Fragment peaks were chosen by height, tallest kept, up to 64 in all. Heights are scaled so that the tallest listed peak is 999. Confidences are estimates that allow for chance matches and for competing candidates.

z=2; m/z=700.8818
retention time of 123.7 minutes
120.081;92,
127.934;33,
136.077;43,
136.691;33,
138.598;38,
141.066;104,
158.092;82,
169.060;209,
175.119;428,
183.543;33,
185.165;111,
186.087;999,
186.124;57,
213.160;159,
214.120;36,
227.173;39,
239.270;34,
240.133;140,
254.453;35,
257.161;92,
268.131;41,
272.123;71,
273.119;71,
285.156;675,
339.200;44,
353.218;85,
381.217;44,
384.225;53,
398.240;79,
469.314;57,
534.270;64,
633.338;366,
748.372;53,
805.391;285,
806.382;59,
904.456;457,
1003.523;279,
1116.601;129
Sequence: ANVLVVGDVMLDR
Conf.: high
Mods: none; Elemental formula: C60H105N17O19S; Precursor mass error: -0.2 ppm; Backbone bonds with an ion: 9 of 12; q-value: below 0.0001; From protein: Bifunctional protein HldE (hldE, B4EW46); Order not shown by the fragments: A1-N2, M10-D12
Annotation:
158.092  a2
169.060  b2-NH3
175.119  y1
185.165  VL-CO internal
186.087  b2
186.124  NV-CO internal
213.160  VL internal
214.120  NV internal
257.161  a3
268.131  b3-NH3
272.123  VGD internal
273.119  y2-NH3
285.156  b3
381.217  b4-NH3
398.240  b4
534.270  y4
633.338  y5
748.372  y6
805.391  y7
904.456  y8
1003.523  y9
1116.601  y10

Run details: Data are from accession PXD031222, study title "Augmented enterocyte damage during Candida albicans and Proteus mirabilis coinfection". The study's record names Candida albicans and Proteus mirabilis HI4320. The sample: strain: HI4320; medium: KBM cell culture medium; treatment: none (unconditioned medium); time: 5 h. Proteolysis was carried out with trypsin. Instrument of acquisition: Q Exactive HF.